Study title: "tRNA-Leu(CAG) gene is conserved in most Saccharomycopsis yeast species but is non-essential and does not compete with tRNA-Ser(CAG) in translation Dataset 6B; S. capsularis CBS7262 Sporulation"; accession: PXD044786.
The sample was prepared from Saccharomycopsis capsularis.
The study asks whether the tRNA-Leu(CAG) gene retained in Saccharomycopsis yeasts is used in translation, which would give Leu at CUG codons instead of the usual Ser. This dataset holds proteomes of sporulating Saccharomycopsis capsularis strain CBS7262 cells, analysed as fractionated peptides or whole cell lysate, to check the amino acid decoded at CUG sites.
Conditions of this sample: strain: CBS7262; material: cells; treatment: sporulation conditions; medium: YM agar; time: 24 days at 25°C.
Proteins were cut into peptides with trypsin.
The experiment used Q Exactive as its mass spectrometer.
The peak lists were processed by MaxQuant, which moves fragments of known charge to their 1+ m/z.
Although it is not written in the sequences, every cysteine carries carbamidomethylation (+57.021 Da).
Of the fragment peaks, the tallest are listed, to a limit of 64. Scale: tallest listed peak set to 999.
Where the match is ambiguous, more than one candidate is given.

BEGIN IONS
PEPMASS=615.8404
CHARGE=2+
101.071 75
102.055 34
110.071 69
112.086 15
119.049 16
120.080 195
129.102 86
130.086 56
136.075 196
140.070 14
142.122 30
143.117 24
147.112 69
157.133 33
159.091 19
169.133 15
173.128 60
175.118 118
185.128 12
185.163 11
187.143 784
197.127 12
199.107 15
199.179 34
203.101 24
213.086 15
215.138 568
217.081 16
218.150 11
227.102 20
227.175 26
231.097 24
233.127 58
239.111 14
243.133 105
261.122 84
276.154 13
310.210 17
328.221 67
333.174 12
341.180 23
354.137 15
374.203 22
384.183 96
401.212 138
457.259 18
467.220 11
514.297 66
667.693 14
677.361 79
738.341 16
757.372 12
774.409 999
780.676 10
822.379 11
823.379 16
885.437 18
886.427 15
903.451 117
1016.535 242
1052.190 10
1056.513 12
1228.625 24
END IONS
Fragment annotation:
175.12 → y1+
401.21 → y3+
514.30 → y4+
677.36 → y5+
774.41 → y6+
903.45 → y7+
1016.54 → y8+
215.14 → b2+
328.22 → b3+
457.26 → b4+
384.18 → y3-NH3+
885.44 → y7-H2O+
886.43 → y7-NH3+
197.13 → b2-H2O+
310.21 → b3-H2O+
187.14 → a2+
199.11 → internal-EP-CO
199.18 → internal-IL-CO
227.10 → internal-EP
227.18 → internal-IL
233.13 → internal-PY-CO
243.13 → internal-LE
261.12 → internal-PY
374.20 → internal-PYL
102.06 → imm. E
112.09 → imm. R-NH3
136.08 → imm. Y
Ranked matches:
1. TILEPYLPER	near certain, 99%
Modified residues: none
Molecular formula: C57H91N13O17
Share of listed intensity explained: 78%
Bond coverage: 7 of 9
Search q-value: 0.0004
From protein: 26S proteasome regulatory subunit RPN2 (DASC09_049880, A0AAV5QU54)
Measured neutral mass: 1229.666 Da
Residues whose order the peaks leave open: T1-I2, P8-E9